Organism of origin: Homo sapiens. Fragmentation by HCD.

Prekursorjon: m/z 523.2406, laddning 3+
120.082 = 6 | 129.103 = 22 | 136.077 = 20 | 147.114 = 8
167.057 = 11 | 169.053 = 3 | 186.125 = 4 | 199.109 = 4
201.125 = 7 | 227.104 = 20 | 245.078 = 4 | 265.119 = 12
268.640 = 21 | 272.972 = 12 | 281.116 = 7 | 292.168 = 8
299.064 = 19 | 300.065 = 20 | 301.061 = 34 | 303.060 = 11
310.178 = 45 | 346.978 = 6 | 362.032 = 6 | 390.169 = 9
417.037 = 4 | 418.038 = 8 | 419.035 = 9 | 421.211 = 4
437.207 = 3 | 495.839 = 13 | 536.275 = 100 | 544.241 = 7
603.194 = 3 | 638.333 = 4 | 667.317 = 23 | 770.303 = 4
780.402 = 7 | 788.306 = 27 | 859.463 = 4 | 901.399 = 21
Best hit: GKDQDEDLMPEYK
How sure: very strong
Calculated mass: 1566.6872 Da; Precursor mass error: +8.1 ppm; Explained intensity: 64%; Bonds covered: 7 of 12; Protein match: Erythroid membrane-associated protein (ERMAP, Q96PL5); Organism: Homo sapiens; Residues whose order the peaks leave open: G1-K2, D3-D5, E6-D7, P10-E11
Assigned peaks: {"536.275": "y4", "310.178": "y2", "788.306": "b7", "667.317": "y5", "129.103": "y1-H2O", "268.640": "y4++", "901.399": "b8", "136.077": "Imm-Y", "227.104": "internal-PE", "390.169": "internal-PEY", "147.114": "y1", "292.168": "y2-H2O", "780.402": "y6", "544.241": "b5", "770.303": "b7-H2O", "199.109": "internal-PE-CO", "245.078": "internal-DE", "186.125": "b2", "421.211": "y3-H2O"}